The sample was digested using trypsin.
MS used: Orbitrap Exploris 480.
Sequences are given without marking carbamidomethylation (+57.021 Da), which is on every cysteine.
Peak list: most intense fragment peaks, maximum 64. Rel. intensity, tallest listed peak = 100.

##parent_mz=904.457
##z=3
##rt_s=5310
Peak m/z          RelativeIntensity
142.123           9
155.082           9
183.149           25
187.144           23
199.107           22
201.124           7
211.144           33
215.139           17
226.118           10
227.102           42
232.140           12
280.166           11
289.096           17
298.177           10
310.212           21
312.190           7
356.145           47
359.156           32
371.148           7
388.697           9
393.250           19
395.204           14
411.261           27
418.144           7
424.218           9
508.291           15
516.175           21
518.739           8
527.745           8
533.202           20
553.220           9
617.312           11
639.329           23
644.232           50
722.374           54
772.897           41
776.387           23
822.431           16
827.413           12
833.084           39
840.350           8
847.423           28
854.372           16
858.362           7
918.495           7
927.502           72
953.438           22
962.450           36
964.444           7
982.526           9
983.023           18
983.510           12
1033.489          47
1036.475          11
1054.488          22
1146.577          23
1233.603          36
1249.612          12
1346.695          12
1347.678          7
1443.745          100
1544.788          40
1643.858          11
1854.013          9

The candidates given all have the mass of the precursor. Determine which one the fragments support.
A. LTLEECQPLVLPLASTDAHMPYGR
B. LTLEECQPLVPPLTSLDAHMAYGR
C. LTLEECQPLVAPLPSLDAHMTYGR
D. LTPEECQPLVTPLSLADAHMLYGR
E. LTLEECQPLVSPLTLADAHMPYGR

D, sequence LTPEECQPLVTPLSLADAHMLYGR. Matched fragment ions of the b and y series: 4 for A, 5 for B, 4 for C, 24 for D and 4 for E.

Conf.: firm
Peak labels:
232.140,y2
395.204,y3
508.291,y4
639.329,y5
776.387,y6
388.697,y6^2
847.423,y7
424.218,y7^2
962.450,y8
1033.489,y9
1146.577,y10
1233.603,y11
617.312,y11^2
1346.695,y12
1443.745,y13
722.374,y13^2
1544.788,y14
772.897,y14^2
1643.858,y15
822.431,y15^2
927.502,y17^2
833.084,y22^3
215.139,b2
312.190,b3
858.362,b7
918.495,y17-18^2
982.526,y18-18^2
983.023,y18-17^2
840.350,b7-18
187.144,a2
183.149,internal-PL-28
199.107,internal-TP
201.124,internal-VT
211.144,internal-PL
226.118,internal-QP
227.102,internal-PE
280.166,internal-VTP-18
289.096,internal-CQ
298.177,internal-VTP
310.212,internal-PLV
356.145,internal-PEE
411.261,internal-PLVT
516.175,internal-PEEC
644.232,internal-PEECQ